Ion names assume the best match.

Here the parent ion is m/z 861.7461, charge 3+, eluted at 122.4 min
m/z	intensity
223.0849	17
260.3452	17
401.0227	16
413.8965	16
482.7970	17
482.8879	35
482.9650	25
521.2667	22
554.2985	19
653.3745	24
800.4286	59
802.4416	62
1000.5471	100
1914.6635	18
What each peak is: {"521.2667": "y4", "802.4416": "y7", "1000.5471": "y9", "554.2985": "b7", "653.3745": "b8", "800.4286": "b9"}
Proposed peptide: VPAGSAAVFPC(+58.01)M(+15.99)ASGYPTPAITWSK
Confidence: 90%
Chemical formula: C117H175N27O35S2; Monoisotopic mass: 2582.2185 Da; Mass error: -0.8 ppm; Matched intensity: 64%; Bond coverage: 6 of 24; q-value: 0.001; Protein: Basement membrane-specific heparan sulfate proteoglycan core protein (Hspg2, Q05793); Position in protein: 2907-2931; Protein's organism: Mus musculus

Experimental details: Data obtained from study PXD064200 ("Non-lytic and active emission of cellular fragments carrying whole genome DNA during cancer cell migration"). The sample is from Mus musculus. For digestion, trypsin was used. The instrument in this experiment was Orbitrap Fusion.